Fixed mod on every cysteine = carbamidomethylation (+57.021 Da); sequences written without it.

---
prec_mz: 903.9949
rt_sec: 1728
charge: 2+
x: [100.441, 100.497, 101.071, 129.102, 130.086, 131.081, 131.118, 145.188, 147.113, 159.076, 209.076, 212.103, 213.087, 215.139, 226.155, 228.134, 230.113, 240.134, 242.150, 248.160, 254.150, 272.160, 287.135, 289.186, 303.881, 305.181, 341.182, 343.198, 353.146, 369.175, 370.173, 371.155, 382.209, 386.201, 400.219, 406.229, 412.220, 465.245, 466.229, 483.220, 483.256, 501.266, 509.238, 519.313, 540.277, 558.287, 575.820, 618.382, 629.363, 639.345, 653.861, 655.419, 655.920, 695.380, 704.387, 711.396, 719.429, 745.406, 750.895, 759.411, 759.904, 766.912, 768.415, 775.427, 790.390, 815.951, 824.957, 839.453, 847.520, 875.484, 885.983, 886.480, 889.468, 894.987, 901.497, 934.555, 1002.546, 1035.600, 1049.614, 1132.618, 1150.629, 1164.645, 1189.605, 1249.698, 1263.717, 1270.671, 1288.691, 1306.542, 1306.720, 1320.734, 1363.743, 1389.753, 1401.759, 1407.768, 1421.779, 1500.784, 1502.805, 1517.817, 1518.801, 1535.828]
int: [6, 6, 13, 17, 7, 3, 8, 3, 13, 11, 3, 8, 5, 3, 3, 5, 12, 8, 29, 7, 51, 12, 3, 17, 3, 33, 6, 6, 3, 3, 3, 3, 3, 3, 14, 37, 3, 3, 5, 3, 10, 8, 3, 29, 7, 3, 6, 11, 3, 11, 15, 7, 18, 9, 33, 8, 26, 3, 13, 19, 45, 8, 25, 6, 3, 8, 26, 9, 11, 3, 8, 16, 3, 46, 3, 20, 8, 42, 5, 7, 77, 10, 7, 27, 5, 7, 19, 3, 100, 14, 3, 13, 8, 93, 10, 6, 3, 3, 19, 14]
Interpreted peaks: 147.11 (y1+ +K) | 248.16 (y2+ +T) | 305.18 (y3+ +G) | 406.23 (y4+ +T) | 519.31 (y5+ +L) | 618.38 (y6+ +V) | 719.43 (y7+ +T) | 847.52 (y8+ +K) | 934.56 (y9+ +S) | 1035.60 (y10+ +T) | 1150.63 (y11+ +D) | 575.82 (y11++) | 1249.70 (y12+ +V) | 1306.72 (y13+ +G) | 653.86 (y13++) | 1407.77 (y14+ +T) | 704.39 (y14++) | 1535.83 (y15+ +Q) | 768.42 (y15++) | 824.96 (y16++ +I) | 875.48 (y17++ +T) | 159.08 (b2+ +GT) | 272.16 (b3+ +I) | 400.22 (b4+ +Q) | 501.27 (b5+ +T) | 558.29 (b6+ +G) | 1189.61 (b12+) | 1401.76 (b14+ +VL) | 1502.81 (b15+ +T) | 129.10 (y1-H2O+) | 130.09 (y1-NH3+) | 1132.62 (y11-H2O+) | 1389.75 (y14-H2O+) | 695.38 (y14-H2O++) | 1517.82 (y15-H2O+) | 1518.80 (y15-NH3+) | 759.41 (y15-H2O++) | 759.90 (y15-NH3++) | 815.95 (y16-H2O++) | 254.15 (b3-H2O+) | 382.21 (b4-H2O+) | 483.26 (b5-H2O+) | 540.28 (b6-H2O+) | 639.35 (b7-H2O+) | 1270.67 (b13-H2O+) | 131.08 (a2+) | 894.99 (p-H2O++) | 212.10 (internal QT-H2O) | 215.14 (internal TI) | 230.11 (internal QT) | 242.15 (internal IQ) | 287.14 (internal QTG) | 343.20 (internal TIQ) | 386.20 (internal QTGV) | 101.07 (immonium Q)
Call: GTIQTGVDTSKTVLTGTK (0.99)
PTMs: none; Formula: C76H135N21O29; Monoisotopic mass: 1805.9735 Da; Error: +1.0 ppm; Species: Homo sapiens; Neutral mass: 1805.975 Da; Stretches of unproven order: none

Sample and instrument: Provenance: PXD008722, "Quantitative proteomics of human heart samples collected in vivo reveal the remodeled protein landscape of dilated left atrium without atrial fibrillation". Organism of origin: Homo sapiens. Sample details: material: right atrium biopsy; clinical group: mitral valve regurgitation; fraction: 6. enzyme=trypsin. These are HCD spectra acquired on Q Exactive.